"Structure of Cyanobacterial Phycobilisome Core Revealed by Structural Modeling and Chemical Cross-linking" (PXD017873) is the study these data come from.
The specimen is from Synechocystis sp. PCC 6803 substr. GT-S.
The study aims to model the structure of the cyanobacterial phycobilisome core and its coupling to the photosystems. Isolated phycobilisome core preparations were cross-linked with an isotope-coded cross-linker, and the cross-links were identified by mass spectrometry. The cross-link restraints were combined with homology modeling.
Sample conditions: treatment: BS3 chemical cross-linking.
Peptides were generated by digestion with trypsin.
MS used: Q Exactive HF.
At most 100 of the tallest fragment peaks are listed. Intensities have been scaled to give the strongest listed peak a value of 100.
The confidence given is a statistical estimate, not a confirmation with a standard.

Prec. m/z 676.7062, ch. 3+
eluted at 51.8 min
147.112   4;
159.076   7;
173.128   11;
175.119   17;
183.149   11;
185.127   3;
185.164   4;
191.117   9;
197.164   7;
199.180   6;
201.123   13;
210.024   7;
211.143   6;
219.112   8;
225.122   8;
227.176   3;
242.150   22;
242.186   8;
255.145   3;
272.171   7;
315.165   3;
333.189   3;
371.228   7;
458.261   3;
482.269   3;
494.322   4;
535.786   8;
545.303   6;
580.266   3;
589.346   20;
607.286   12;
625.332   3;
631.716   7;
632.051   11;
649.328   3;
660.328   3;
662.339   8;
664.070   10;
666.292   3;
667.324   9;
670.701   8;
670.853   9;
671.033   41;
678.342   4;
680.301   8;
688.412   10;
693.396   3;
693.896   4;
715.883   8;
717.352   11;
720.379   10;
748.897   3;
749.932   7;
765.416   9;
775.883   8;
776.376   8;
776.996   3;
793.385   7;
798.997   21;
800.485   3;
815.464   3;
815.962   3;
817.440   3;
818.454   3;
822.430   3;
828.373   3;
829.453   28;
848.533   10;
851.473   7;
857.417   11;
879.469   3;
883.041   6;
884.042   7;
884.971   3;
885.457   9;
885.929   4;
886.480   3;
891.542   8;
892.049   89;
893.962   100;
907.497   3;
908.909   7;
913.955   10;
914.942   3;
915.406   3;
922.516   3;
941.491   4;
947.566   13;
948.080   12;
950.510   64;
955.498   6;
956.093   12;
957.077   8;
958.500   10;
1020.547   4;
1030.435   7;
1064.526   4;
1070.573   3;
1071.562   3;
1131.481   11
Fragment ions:
175.119 y1+ +R
272.171 y2+ +P
589.346 y5+ +GFL
688.412 y6+ +V
1064.526 y9+ +SC[Carbamidomethyl]E
715.883 y12++ +RPI
765.416 y13++ +V
829.453 y14++ +Q
893.962 y15++ +E
950.510 y16++ +L
242.186 b2+ +KL
371.228 b3+ +E
670.853 b11++
720.379 b12++ +V
748.897 b13++ +G
822.430 b14++ +F
255.145 y2-NH3+
884.971 y15-H2O++
885.457 y15-NH3++
941.491 y16-H2O++
947.566 b8-NH3+
662.339 b11-NH3++
670.701 parent-H2O+++
671.033 parent-NH3+++
173.128 internal-IS-CO
183.149 internal-PI-CO
201.123 internal-IS
211.143 internal-PI
Top hit: KLEQVRPISC[Carbamidomethyl]EVGFLPR
Posterior probability: 99%
Chemical formula: C90H150N26O25S
Calculated mass: 2027.0986 Da
Mass error: -0.9 ppm
Explained intensity: 45%
Bonds covered: 12 of 16
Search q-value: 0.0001
Protein match: Polyribonucleotide nucleotidyltransferase (pnp, P72659)
Protein's organism: Synechocystis sp.
Observed mass: 2027.097 Da
Residues whose order the peaks leave open: R6-I8, S9-E11